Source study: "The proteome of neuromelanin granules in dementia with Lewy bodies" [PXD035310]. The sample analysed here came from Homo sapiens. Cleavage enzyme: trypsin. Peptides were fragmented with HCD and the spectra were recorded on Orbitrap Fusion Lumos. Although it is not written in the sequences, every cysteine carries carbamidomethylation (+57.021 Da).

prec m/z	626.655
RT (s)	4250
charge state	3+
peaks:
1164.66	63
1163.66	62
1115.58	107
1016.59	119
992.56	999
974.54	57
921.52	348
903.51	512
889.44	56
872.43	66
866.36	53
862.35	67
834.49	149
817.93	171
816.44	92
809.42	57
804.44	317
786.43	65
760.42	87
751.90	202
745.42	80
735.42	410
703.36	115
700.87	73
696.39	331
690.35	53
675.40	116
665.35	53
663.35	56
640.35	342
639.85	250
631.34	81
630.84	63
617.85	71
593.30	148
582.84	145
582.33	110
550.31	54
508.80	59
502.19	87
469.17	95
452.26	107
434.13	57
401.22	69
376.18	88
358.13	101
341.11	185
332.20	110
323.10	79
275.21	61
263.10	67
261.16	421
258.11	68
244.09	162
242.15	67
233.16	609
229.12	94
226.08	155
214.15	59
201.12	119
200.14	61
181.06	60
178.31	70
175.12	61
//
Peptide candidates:
  ENDQLDFIVETEGLKK | very high, 99%
Formula: C82H132N20O30
Matched intensity: 45%
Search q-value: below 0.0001
Protein match: Tripartite motif-containing protein 2 (TRIM2, Q9C040)
Neutral mass: 1876.943 Da
Residues whose order the peaks leave open: E1-N2, T11-L14
Ions assigned: 226.08 is b2-H2O, 244.09 is b2, 275.21 is y2, 341.11 is b3-H2O, 358.13 is int(NDQ), 376.18 is int(LDF), 452.26 is y8(2+), 469.17 is b4-H2O, 508.80 is y9(2+), 582.33 is y10(2+), 582.84 is y10(2+) isotope, 630.84 is y11-H2O(2+), 631.34 is y11-H2O(2+) isotope, 639.85 is y11(2+), 640.35 is y11(2+) isotope, 675.40 is y6, 696.39 is y12(2+), 751.90 is y13-NH3(2+), 760.42 is y13(2+), 786.43 is y7-H2O, 804.44 is y7, 809.42 is y14-NH3(2+), 817.93 is y14(2+), 862.35 is b7, 903.51 is y8, 1016.59 is y9, 1163.66 is y10, 1164.66 is y10 isotope